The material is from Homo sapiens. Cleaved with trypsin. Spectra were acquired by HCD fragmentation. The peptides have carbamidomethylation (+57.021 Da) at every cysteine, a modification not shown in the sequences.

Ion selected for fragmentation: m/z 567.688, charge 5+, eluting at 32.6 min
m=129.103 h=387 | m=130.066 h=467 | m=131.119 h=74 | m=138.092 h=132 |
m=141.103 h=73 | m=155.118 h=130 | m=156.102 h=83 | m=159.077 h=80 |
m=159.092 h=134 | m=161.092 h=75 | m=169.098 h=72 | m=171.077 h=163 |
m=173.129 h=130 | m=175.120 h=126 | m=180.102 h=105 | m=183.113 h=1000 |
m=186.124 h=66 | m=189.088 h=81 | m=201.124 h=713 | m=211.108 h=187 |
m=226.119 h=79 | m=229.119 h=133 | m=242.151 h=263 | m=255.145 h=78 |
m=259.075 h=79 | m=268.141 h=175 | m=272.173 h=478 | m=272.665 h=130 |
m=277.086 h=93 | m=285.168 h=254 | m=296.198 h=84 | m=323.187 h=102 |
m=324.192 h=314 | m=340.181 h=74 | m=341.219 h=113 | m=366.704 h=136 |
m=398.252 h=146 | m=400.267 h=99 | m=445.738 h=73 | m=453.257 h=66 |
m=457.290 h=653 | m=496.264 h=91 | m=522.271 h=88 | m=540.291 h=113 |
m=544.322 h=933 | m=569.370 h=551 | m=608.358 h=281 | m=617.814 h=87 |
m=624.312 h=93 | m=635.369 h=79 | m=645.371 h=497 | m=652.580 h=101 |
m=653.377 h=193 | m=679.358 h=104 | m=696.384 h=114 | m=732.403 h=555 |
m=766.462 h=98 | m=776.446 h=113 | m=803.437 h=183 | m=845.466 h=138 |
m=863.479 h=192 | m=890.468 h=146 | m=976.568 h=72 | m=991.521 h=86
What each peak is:
m/z 175.120: y1 +R
m/z 272.173: y2 +P
m/z 400.267: y3 +K
m/z 457.290: y4 +G
m/z 544.322: y5 +S
m/z 272.665: y5^2
m/z 645.371: y6 +T
m/z 323.187: y6^2
m/z 732.403: y7 +S
m/z 366.704: y7^2
m/z 803.437: y8 +A
m/z 890.468: y9 +S
m/z 445.738: y9^2
m/z 991.521: y10 +T
m/z 496.264: y10^2
m/z 617.814: y12^2 +GW
m/z 229.119: b2 +EV
m/z 255.145: y2-NH3
m/z 211.108: b2-H2O
m/z 324.192: b3-H2O
m/z 608.358: b5-H2O
m/z 776.446: b7-H2O
m/z 863.479: b8-H2O
m/z 976.568: b9-H2O
m/z 201.124: a2
m/z 141.103: internal-PA-CO
m/z 159.077: internal-AS
m/z 161.092: internal-TS-CO
m/z 169.098: internal-PA
m/z 171.077: internal-TS-H2O
m/z 186.124: internal-KG
m/z 189.088: internal-TS
m/z 242.151: internal-LQ
m/z 259.075: internal-M(+15.99)E-H2O
m/z 277.086: internal-M(+15.99)E
m/z 285.168: internal-QR
m/z 341.219: internal-VLQ
m/z 398.252: internal-LQR
m/z 453.257: internal-QRPA
m/z 159.092: imm W
Call: EVLQRPASIM(+15.99)ESDKGWTSASTSGKPR (almost certain)
PTMs: oxidation on M10
Molecular formula: C119H196N36O42S
Cleavages seen: 12 of 25
Protein match: Parathyroid hormone/parathyroid hormone-related peptide receptor (PTH1R, Q03431)
Residues: 54-79
Taxon: Homo sapiens
Residues whose order the peaks leave open: E1-V2, L3-K14, G15-W16